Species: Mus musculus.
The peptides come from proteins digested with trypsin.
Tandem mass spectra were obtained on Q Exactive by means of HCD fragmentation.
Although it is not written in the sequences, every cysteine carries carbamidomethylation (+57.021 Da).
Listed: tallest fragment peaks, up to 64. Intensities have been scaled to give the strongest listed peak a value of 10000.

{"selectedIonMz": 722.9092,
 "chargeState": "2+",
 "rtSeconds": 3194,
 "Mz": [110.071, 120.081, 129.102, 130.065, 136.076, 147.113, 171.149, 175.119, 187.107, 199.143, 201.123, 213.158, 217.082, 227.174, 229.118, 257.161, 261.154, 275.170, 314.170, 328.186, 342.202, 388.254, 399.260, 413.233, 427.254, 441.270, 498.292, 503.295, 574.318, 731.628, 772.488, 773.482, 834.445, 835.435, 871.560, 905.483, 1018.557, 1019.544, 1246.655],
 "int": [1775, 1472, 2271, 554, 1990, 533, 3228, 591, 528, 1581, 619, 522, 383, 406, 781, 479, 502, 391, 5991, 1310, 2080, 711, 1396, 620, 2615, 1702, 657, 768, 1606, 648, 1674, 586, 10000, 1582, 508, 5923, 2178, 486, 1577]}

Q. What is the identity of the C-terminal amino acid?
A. Residue: lysine (K).

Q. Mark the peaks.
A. 147.113 [y1+ +K]; 261.154 [y3+ +GG]; 503.295 [y4+ +K[GG]]; 834.445 [y7+ +PYA]; 905.483 [y8+ +A]; 1018.557 [y9+ +L]; 199.143 [b2+ +VV]; 314.170 [b3+ +D]; 427.254 [b4+ +L]; 129.102 [y1-H2O+]; 187.107 [y2-NH3+]; 171.149 [a2+]; 399.260 [a4+]; 201.123 [internal DL-CO]; 227.174 [internal LL]; 229.118 [internal DL]; 328.186 [internal VDL]; 342.202 [internal DLL]; 441.270 [internal VDLL]; 136.076 [imm(Y)]

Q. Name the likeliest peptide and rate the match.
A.
1. VVDLLAPYAK[GG]GGK: 99%

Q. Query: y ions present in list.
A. y1, y3, y4, y7, y8 and y9.

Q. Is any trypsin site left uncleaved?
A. There are none.

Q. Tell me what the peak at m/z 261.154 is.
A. The peak at m/z 261.154 comes from y3+, that is, the last 3 residues (GGK), charge 1+.